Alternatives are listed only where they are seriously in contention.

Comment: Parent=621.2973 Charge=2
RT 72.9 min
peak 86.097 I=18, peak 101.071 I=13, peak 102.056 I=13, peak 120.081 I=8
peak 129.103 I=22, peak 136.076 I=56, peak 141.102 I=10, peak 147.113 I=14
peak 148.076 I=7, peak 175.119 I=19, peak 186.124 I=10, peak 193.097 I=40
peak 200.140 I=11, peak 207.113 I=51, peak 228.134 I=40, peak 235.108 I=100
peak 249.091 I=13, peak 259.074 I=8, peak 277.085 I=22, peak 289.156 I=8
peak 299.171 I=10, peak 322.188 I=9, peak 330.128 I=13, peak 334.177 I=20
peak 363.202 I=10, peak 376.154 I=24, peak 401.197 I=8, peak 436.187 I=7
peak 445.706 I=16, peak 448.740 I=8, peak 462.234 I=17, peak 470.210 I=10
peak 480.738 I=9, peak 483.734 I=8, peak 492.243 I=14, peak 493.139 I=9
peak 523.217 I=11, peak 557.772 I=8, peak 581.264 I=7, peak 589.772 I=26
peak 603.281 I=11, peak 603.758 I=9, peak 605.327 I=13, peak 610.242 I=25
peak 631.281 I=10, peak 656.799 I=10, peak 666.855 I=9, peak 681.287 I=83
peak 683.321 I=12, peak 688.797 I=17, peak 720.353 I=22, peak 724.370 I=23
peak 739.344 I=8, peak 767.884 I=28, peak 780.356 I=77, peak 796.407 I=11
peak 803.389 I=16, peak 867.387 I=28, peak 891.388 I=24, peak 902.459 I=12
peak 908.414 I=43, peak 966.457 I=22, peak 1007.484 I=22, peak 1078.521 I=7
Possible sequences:
* YAVQVASSC(+57.02)EK	99%
Mods: carbamidomethylation on C9; Precursor mass error: +3.4 ppm; Bonds covered: 8 of 10; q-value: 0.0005; Peptide ends: one end was not made by the enzyme; Order not fixed by the main ion series: A6-S7, C9-E10
Identified fragments: 147.113 [y1], 436.187 [y3], 523.217 [y4], 681.287 [y6], 780.356 [y7], 908.414 [y8], 1007.484 [y9], 1078.521 [y10], 235.108 [b2], 334.177 [b3], 462.234 [b4], 129.103 [y1-H2O], 891.388 [y8-NH3], 445.706 [y8-H2O++], 207.113 [a2], 200.140 [internal-VQ-CO], 228.134 [internal-VQ], 299.171 [internal-AVQ], 101.071 [immonium Q], 102.056 [immonium E], 136.076 [immonium Y]

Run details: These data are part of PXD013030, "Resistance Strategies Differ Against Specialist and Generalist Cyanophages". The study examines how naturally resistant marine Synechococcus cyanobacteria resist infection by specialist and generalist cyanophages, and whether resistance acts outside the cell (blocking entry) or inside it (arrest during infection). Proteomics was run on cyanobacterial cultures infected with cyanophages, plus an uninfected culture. Sample details: organism: Synechococcus; treatment: cyanophage infection. The proteins had been digested by trypsin. Recorded with HCD fragmentation (instrument: Q Exactive).